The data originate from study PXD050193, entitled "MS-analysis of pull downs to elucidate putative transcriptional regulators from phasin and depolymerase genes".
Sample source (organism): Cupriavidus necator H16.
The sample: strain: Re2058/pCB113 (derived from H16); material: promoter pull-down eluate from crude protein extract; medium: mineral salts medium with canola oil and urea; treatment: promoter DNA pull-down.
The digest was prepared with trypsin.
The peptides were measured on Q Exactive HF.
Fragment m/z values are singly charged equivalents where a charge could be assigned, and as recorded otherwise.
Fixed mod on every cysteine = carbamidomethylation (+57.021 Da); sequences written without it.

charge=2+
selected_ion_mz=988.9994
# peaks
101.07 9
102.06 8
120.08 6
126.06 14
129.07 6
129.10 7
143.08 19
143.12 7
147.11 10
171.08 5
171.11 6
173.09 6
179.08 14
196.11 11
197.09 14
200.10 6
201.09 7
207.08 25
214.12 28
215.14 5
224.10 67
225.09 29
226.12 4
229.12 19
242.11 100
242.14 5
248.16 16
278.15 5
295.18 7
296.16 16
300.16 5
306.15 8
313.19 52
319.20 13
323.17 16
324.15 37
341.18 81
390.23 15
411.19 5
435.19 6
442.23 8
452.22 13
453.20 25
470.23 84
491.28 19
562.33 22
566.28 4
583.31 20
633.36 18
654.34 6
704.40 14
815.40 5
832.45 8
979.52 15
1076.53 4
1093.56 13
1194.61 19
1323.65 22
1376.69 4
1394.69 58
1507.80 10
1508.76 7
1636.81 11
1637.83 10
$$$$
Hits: {"[+42.0106]-QAVEIAETNFQAAATAATK": "long shot, 35%"}
Precursor neutral mass: 1975.984 Da
Peak labels: 147.11 [y1+], 248.16 [y2+], 319.20 [y3+], 390.23 [y4+], 491.28 [y5+], 562.33 [y6+], 633.36 [y7+], 704.40 [y8+], 832.45 [y9+], 979.52 [y10+], 1093.56 [y11+], 1194.61 [y12+], 1323.65 [y13+], 1394.69 [y14+], 1636.81 [y16+], 171.08 [b1+], 242.11 [b2+], 341.18 [b3+], 470.23 [b4+], 583.31 [b5+], 654.34 [b6+], 129.10 [y1-H2O+], 1076.53 [y11-NH3+], 1376.69 [y14-H2O+], 224.10 [b2-H2O+], 225.09 [b2-NH3+], 323.17 [b3-H2O+], 324.15 [b3-NH3+], 452.22 [b4-H2O+], 453.20 [b4-NH3+], 566.28 [b5-NH3+], 143.08 [a1+], 214.12 [a2+], 313.19 [a3+], 442.23 [a4+], 143.12 [internal AV-CO], 171.11 [internal AV], 173.09 [internal AT], 200.10 [internal QA], 201.09 [internal AE], 229.12 [internal VE], 300.16 [internal AVE], 101.07 [Imm-Q], 102.06 [Imm-E], 120.08 [Imm-F]